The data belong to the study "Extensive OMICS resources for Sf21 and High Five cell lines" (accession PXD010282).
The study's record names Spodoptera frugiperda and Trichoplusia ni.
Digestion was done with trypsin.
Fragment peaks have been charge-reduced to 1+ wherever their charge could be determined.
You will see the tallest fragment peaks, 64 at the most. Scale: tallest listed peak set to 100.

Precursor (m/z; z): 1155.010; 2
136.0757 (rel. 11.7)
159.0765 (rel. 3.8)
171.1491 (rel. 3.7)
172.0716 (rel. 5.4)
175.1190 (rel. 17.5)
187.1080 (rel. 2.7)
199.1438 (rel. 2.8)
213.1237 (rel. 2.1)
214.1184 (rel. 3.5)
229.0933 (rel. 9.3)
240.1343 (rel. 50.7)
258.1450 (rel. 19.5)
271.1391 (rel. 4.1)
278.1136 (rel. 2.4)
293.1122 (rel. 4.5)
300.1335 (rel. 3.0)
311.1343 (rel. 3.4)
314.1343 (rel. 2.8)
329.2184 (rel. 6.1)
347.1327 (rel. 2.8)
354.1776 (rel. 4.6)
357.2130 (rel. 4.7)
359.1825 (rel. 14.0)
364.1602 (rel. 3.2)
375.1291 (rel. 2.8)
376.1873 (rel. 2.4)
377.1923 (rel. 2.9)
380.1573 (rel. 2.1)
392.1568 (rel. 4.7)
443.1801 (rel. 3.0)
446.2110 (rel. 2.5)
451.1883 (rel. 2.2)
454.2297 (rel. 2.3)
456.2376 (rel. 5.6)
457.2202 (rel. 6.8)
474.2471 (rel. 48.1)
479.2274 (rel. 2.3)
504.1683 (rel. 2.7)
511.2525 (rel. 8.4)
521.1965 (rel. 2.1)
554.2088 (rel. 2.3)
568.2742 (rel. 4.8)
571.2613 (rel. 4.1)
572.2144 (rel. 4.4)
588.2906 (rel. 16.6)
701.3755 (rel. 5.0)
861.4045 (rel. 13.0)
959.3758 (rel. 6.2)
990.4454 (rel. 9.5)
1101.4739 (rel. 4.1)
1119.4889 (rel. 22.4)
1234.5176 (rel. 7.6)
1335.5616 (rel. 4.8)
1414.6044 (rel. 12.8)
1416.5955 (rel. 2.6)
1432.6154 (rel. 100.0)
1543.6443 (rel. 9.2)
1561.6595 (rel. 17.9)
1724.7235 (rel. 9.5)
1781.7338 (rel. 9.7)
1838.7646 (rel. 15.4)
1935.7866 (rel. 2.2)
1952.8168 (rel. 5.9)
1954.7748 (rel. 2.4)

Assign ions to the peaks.
1432.6154 = y11 | 240.1343 = b3-H2O | 474.2471 = y3 | 1119.4889 = y8 | 258.1450 = b3 | 1561.6595 = y12 | 175.1190 = y1 | 588.2906 = y4 | 1838.7646 = y15 | 359.1825 = y2-H2O | 861.4045 = y6 | 1414.6044 = y11-H2O | 136.0757 = imm. Y | 1781.7338 = y14 | 990.4454 = y7 | 1724.7235 = y13 | 229.0933 = internal NGG | 1543.6443 = y12-H2O | 511.2525 = b6-NH3 | 1234.5176 = y9 | 457.2202 = y3-NH3 | 329.2184 = a4 | 1952.8168 = y16 | 456.2376 = y3-H2O | 172.0716 = internal NG | 701.3755 = y5 | 568.2742 = b7-NH3 | 1335.5616 = y10 | 392.1568 = internal NGGY | 357.2130 = b4 | 293.1122 = internal YE | 1101.4739 = y8-H2O | 271.1391 = internal VNG | 571.2613 = y4-NH3 | 159.0765 = b2 | 171.1491 = internal VV-CO | 214.1184 = internal VN | 300.1335 = internal PW[Oxidation] | 443.1801 = internal EPTD | 377.1923 = y2 | 199.1438 = internal VV | 314.1343 = internal PTD | 187.1080 = internal SV | 278.1136 = internal GGY | 454.2297 = b5-NH3 | 1935.7866 = y16-NH3

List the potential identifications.
ASVVNGGYEPTDEEC[Carbamidomethyl]LNPW[Oxidation]R
Confidence in the match: highly likely, 90%